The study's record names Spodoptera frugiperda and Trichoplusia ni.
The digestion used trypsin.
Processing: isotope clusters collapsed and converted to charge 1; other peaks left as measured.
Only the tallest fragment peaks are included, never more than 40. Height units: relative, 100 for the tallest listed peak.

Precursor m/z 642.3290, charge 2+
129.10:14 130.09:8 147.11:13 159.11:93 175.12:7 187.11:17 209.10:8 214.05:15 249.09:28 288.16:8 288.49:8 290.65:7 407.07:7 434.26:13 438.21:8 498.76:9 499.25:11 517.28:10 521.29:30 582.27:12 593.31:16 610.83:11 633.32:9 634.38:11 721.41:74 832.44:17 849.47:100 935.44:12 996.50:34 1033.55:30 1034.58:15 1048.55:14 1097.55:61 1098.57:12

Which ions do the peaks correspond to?
y1-H2O: 129.10
y1-NH3: 130.09
y1: 147.11
a2: 159.11
b2: 187.11
internal TM(ox): 249.09
b3: 288.16
y4: 434.26
y9^2+: 498.76
b5-CH4SO: 499.25
y5: 521.29
prec-H2O^2+: 633.32
y6: 634.38
y7: 721.41
y8-NH3: 832.44
y8: 849.47
y9: 996.50
y10-CH4SO: 1033.55
y10: 1097.55

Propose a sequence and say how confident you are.
- SVTM(ox)QSISSSLK	99%

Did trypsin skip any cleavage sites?
Missed cleavages: none.

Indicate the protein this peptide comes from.
SFRICE_002557 (LOC118272311, A0A2H1V9Q4, Spodoptera frugiperda), residues 318 to 329 (other genes whose proteins hold it: 1).

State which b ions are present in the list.
b2 and b3.

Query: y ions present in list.
y1, y4, y5, y6, y7, y8, y9 and y10.